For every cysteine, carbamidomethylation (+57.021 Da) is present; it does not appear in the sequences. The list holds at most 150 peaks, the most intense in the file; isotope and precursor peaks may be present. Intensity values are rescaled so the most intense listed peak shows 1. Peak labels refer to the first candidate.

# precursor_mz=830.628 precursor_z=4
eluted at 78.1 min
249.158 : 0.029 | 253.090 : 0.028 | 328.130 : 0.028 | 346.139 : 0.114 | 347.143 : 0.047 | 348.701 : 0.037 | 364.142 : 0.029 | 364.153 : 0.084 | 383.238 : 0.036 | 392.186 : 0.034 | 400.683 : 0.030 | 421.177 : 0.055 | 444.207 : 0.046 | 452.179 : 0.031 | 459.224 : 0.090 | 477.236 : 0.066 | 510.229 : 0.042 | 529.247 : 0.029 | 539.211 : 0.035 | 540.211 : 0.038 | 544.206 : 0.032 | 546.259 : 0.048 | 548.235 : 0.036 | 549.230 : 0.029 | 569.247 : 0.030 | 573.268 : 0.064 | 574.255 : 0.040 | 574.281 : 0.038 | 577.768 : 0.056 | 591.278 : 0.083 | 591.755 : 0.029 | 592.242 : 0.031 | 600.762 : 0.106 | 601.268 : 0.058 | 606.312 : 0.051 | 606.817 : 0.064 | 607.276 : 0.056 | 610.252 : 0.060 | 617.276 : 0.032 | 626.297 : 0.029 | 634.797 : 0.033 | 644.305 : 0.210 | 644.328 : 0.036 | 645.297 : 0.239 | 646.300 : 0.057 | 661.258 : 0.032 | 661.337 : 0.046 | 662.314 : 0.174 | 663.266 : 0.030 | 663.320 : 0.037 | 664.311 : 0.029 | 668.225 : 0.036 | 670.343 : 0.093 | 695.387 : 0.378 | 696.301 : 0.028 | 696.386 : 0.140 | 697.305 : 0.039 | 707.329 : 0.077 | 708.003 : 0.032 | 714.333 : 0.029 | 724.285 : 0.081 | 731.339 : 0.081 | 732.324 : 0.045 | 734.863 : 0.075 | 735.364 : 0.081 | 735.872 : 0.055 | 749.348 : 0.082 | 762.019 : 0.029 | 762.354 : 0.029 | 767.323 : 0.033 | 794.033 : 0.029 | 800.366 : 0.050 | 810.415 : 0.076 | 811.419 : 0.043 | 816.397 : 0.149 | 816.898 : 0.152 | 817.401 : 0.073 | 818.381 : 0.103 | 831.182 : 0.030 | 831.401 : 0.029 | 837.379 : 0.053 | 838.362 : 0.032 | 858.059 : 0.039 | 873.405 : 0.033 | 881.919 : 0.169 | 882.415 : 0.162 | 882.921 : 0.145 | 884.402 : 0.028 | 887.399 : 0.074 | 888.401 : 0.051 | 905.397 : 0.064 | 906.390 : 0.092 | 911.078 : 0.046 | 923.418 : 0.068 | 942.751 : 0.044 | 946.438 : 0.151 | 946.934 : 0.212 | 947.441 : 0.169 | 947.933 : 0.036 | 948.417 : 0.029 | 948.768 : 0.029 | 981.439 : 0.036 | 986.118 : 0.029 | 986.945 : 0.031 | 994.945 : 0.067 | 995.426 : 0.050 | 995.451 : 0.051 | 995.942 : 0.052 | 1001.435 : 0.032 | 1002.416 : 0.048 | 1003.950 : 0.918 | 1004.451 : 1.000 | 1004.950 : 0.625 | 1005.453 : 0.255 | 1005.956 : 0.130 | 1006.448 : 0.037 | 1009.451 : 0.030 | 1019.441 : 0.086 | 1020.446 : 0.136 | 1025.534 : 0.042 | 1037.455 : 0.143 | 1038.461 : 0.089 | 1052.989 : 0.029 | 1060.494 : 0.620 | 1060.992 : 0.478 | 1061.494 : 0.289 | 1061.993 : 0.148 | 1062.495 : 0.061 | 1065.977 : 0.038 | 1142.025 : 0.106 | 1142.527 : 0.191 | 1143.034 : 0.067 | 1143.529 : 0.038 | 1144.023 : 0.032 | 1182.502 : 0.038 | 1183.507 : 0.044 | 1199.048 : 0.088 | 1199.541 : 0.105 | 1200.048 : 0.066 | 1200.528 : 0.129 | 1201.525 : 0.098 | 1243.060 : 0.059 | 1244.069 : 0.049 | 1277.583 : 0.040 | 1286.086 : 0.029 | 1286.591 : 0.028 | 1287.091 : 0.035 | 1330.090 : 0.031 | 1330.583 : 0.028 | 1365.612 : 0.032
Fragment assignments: y3 +VHK at 383.238 | y6 +PQS at 695.387 | y7 +D at 810.415 | y9 +SK at 1025.534 | y10++ +W at 606.312 | y11++ +Q at 670.343 | y12++ +E at 734.863 | y13++ +Y at 816.397 | y14++ +M at 881.919 | y15++ +E at 946.438 | y16++ +D at 1003.950 | y17++ +I at 1060.494 | y17+++ at 707.329 | y18++ +Y at 1142.025 | y19++ +N at 1199.048 | y21++ +SS at 1286.086 | y24+++ +NAS at 948.417 | y25+++ +L at 986.118 | b3 +ESF at 364.153 | b4 +L at 477.236 | b5 +N at 591.278 | b6 +A at 662.314 | b7 +S at 749.348 | b9 +SS at 923.418 | b10 +N at 1037.455 | b11 +Y at 1200.528 | y11-H2O++ at 661.337 | y14-NH3++ at 873.405 | y16-H2O++ at 994.945 | y16-NH3++ at 995.426 | y21-NH3++ at 1277.583 | b3-H2O at 346.139 | b4-H2O at 459.224 | b5-H2O at 573.268 | b5-NH3 at 574.255 | b6-H2O at 644.305 | b6-NH3 at 645.297 | b7-H2O at 731.339 | b7-NH3 at 732.324 | b8-H2O at 818.381 | b9-H2O at 905.397 | b9-NH3 at 906.390 | b10-H2O at 1019.441 | b11-H2O at 1182.502 | b11-NH3 at 1183.507 | int(SSNY) at 452.179 | b3-H2O M+1 at 347.143 | y10++ M+1 at 606.817 | b6-NH3 M+1 at 646.300 | b6 M+1 at 663.320 | y6 M+1 at 696.386 | y12++ M+1 at 735.364 | y12++ M+2 at 735.872 | y7 M+1 at 811.419 | y13++ M+1 at 816.898 | y13++ M+2 at 817.401 | y14++ M+1 at 882.415 | y14++ M+2 at 882.921 | y15++ M+1 at 946.934 | y15++ M+2 at 947.441 | y16-H2O++ M+1 at 995.451 | y16++ M+1 at 1004.451 | y16++ M+2 at 1004.950 | y16++ M+3 at 1005.453 | b10 M+1 at 1038.461 | y17++ M+1 at 1060.992 | y17++ M+2 at 1061.494 | y17++ M+3 at 1061.993 | y18++ M+1 at 1142.527 | y18++ M+2 at 1143.034 | y18++ M+3 at 1143.529 | y19++ M+1 at 1199.541 | y19++ M+2 at 1200.048 | b11 M+1 at 1201.525 | y21++ M+1 at 1286.591 | y21++ M+2 at 1287.091
Leading candidate: ESFLNASSSNYIDEMYEQWSKDPQSVHK
Estimated confidence: 99%
Molecular formula: C145H211N37O51S
Explained intensity: 77%
Cleavages seen: 19 of 27
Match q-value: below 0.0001

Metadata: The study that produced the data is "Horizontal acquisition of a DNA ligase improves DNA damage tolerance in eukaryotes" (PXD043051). In terms of species, the sample is from Adineta vaga. Sample conditions: material: whole animal soluble protein extract. Proteins were proteolysed with trypsin. Instrument: timsTOF Pro.